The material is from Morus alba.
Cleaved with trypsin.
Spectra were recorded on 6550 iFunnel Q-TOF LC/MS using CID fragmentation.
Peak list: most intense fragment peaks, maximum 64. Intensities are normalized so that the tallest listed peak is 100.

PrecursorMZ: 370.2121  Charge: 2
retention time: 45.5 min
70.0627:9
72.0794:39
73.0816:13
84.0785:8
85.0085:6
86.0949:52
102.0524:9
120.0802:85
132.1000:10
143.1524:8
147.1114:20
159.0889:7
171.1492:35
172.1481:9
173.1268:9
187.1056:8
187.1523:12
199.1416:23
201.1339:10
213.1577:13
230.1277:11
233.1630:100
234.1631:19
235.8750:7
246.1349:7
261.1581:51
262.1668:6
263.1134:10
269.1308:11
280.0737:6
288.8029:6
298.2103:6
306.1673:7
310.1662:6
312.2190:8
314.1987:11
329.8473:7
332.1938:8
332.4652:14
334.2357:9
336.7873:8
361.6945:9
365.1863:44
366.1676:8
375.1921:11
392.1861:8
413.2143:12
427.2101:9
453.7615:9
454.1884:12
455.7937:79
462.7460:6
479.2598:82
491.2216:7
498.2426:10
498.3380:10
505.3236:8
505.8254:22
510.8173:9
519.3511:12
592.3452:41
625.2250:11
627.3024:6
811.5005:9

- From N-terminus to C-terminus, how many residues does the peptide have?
  Peptide length = 7 residues.

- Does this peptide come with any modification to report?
  No, there is none to report.

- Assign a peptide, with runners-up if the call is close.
  FLFAGGK
Conf.: strong

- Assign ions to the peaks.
  147.1114 → y1
332.1938 → y4
592.3452 → y6
261.1581 → b2
479.2598 → b4
187.1056 → y2-NH3
233.1630 → a2
361.6945 → precursor-NH3 2+
86.0949 → immonium L/I
120.0802 → immonium F

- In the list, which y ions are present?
  y1, y4 and y6.

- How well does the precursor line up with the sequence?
  Error +4.3 ppm vs. calculated m/z 370.2105.

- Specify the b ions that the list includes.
  b2 and b4.